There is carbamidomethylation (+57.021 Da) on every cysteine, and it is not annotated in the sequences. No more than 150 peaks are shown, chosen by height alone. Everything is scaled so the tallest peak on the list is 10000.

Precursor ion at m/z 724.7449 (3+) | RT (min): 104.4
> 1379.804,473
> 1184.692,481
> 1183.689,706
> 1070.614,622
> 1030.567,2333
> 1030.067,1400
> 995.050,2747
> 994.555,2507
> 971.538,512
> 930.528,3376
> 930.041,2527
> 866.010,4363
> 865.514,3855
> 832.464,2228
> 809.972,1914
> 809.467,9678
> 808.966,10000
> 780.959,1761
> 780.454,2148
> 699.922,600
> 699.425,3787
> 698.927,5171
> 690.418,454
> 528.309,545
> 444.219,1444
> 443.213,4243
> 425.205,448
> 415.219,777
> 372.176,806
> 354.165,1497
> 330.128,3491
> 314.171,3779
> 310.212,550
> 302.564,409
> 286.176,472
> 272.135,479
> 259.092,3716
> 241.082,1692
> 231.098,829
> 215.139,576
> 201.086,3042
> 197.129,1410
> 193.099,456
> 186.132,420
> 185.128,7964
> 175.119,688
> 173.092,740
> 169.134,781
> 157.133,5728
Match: IAEEIGYPVLVRPSFVLGGR
Assignment confidence: probable
Other candidates: none
Monoisotopic mass: 2171.2103 Da
Error: +1.2 ppm
Cleavages seen: 9 of 19
Protein match: Carbamoyl phosphate synthase large chain (carB, A0AAJ5VEA5)
Position in protein: 701-720
Measured neutral mass: 2171.213 Da
Residues whose order the peaks leave open: P8-R12, P13-G19
Ion assignments:
- 808.966: y_15^2
- 809.467: y_15^2 13C
- 185.128: b_2
- 157.133: a_2
- 698.927: y_13^2
- 866.010: y_16^2 13C
- 443.213: b_4
- 865.514: y_16^2
- 699.425: y_13^2 13C
- 314.171: b_3
- 259.092: int. EE
- 330.128: int. AEE
- 201.086: int. AE
- 995.050: y_18^2 13C
- 930.041: y_17^2
- 994.555: y_18^2
- 1030.567: y_19^2 13C
- 832.464: y_8
- 780.454: y_14^2
- 809.972: y_15^2 13C2
- 780.959: y_14^2 13C
- 241.082: int. EE-H2O
- 354.165: int. EEI-H2O
- 444.219: b_4 13C
- 197.129: int. PV
- 1030.067: y_19^2
- 231.098: int. EE-CO
- 372.176: int. EEI
- 169.134: int. PV-CO
- 415.219: a_4
- 173.092: int. AE-CO
- 1183.689: y_11-NH3
- 175.119: y_1
- 1070.614: y_10-NH3
- 699.922: y_13^2 13C2
- 310.212: int. PVL
- 971.538: y_9-NH3
- 1184.692: y_11-NH3 13C
- 272.135: y_3-NH3
- 1379.804: y_13-NH3
- 286.176: a_3
- 690.418: y_13-NH3^2
- 425.205: b_4-H2O
- 186.132: b_2 13C

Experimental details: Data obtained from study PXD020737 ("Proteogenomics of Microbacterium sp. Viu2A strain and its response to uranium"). Sample organism: Microbacterium sp. The sample: strain: Viu2A. The digesting enzyme was trypsin. Spectra from Q Exactive HF.